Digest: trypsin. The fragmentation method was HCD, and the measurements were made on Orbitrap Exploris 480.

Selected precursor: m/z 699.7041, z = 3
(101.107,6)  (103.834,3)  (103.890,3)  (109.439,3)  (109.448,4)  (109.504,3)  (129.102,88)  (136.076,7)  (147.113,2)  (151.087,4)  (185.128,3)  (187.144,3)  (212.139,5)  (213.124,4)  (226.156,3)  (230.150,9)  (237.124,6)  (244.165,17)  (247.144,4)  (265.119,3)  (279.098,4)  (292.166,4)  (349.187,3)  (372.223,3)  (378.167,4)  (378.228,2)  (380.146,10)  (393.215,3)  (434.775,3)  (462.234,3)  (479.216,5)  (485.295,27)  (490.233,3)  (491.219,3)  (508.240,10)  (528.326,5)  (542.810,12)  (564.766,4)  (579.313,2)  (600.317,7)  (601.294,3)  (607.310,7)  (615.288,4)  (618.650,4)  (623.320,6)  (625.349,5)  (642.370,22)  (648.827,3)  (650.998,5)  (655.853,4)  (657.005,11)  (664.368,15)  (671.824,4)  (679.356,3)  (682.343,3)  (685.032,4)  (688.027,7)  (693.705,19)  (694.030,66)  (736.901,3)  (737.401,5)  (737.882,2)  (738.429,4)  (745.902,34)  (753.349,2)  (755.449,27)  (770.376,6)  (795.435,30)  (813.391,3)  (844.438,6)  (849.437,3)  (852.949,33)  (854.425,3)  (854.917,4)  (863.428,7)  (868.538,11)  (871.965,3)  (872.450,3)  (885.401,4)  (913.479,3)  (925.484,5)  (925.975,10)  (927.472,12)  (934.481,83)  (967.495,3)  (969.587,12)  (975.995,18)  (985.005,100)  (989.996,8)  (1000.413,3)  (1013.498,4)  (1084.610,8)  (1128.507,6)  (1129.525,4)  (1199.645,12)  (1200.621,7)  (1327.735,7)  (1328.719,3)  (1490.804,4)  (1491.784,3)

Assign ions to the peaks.
| m/z | ion |
|---|---|
| 101.107 | a1 |
| 129.102 | y1-H2O |
| 136.076 | immonium Y |
| 147.113 | y1 |
| 212.139 | b2-H2O |
| 213.124 | b2-NH3 |
| 226.156 | y2-H2O |
| 230.150 | b2 |
| 237.124 | int. TY-CO |
| 244.165 | y2 |
| 265.119 | int. TY |
| 279.098 | int. YD |
| 292.166 | int. YK |
| 372.223 | y3 |
| 378.167 | int. YDV |
| 378.228 | y6 2+ |
| 380.146 | int. TYD |
| 393.215 | b3 |
| 434.775 | y7 2+ |
| 479.216 | int. TYDV |
| 485.295 | y8 2+ |
| 490.233 | b4-H2O |
| 491.219 | b4-NH3 |
| 508.240 | b4 |
| 528.326 | y4 |
| 542.810 | y9 2+ |
| 564.766 | b9 2+ |
| 579.313 | a5 |
| 600.317 | y10 2+ |
| 607.310 | b5 |
| 615.288 | b10 2+ |
| 623.320 | y15 3+ |
| 625.349 | y5-NH3 |
| 642.370 | y5 |
| 655.853 | y11-NH3 2+ |
| 657.005 | y16 3+ |
| 664.368 | y11 2+ |
| 671.824 | b11 2+ |
| 693.705 | prec-H2O 3+ |
| 694.030 | prec-NH3 3+ |
| 736.901 | y12-H2O 2+ |
| 738.429 | y6-NH3 |
| 745.902 | y12 2+ |
| 753.349 | b6-NH3 |
| 755.449 | y6 |
| 770.376 | b6 |
| 795.435 | y13 2+ |
| 844.438 | y14-NH3 2+ |
| 852.949 | y14 2+ |
| 868.538 | y7 |
| 925.484 | y15-H2O 2+ |
| 925.975 | y15-NH3 2+ |
| 927.472 | b15 2+ |
| 934.481 | y15 2+ |
| 967.495 | b16-NH3 2+ |
| 969.587 | y8 |
| 975.995 | b16 2+ |
| 985.005 | y16 2+ |
| 1013.498 | b8 |
| 1084.610 | y9 |
| 1128.507 | b9 |
| 1199.645 | y10 |
| 1327.735 | y11 |
| 1490.804 | y12 |

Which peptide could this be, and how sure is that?
KTYDVYKDDTLLNRQPK
Estimated confidence: confident, 99%
Runners-up: none